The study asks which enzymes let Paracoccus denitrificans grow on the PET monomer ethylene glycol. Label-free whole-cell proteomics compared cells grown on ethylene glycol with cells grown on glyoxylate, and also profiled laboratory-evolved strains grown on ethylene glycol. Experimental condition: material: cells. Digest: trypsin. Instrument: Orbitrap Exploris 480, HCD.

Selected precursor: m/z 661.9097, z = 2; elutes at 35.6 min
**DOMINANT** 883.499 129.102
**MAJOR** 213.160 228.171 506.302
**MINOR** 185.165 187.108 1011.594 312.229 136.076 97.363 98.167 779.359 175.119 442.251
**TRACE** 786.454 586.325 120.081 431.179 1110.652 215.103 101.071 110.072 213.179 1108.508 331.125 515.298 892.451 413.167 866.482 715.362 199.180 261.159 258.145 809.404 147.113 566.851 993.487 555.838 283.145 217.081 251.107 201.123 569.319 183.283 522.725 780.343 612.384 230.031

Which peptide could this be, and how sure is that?
VLVKPSLAPATAR - 99%

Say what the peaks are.
175.119 = y1, 185.165 = a2, 201.123 = internal SL, 213.160 = b2, 228.171 = internal VK, 312.229 = b3, 442.251 = y9²⁺, 506.302 = y10²⁺, 515.298 = y5, 555.838 = y11²⁺, 586.325 = y6, 612.384 = y12²⁺, 786.454 = y8, 866.482 = y9-NH3, 883.499 = y9, 1011.594 = y10, 1110.652 = y11

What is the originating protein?
FAD linked oxidase domain protein (Pden_4398, A1BAB8), residues 285 to 297.